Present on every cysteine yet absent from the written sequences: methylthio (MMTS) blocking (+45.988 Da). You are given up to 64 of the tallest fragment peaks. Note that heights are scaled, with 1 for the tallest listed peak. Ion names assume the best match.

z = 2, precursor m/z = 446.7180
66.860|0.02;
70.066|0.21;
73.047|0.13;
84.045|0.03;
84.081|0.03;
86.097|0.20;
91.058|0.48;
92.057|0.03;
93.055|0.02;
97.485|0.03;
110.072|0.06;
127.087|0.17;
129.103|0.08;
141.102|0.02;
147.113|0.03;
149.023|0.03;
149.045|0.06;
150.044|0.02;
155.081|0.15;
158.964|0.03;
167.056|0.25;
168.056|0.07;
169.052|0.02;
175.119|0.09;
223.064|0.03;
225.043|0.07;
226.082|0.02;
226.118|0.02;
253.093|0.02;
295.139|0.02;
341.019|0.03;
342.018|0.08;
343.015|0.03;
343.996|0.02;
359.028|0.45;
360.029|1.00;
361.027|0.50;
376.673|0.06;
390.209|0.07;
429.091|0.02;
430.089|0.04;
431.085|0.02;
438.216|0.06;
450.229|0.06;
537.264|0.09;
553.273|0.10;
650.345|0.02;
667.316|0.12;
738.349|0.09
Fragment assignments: 70.066 immonium P; 84.045 immonium Q-NH3; 127.087 a2; 155.081 b2; 175.119 y1; 226.118 b3; 390.209 y3; 553.273 y4; 667.316 y5; 738.349 y6
Ranking:
  GPANYSQR	99%
Chemical formula: C37H57N13O13 | Matched intensity: 20% | Protein: Serine/threonine-protein kinase AKL1 (AKL1, P38080) | Species: Saccharomyces cerevisiae | Order not fixed by the main ion series: G1-P2, S6-Q7

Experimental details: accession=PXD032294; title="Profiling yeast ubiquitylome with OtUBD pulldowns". Source organism: Saccharomyces cerevisiae. Experimental condition: material: whole cell lysate, affinity pulldown eluate; medium: YPD; time: mid-exponential phase. The proteins were cleaved with trypsin. Tandem mass spectra were obtained on Q Exactive.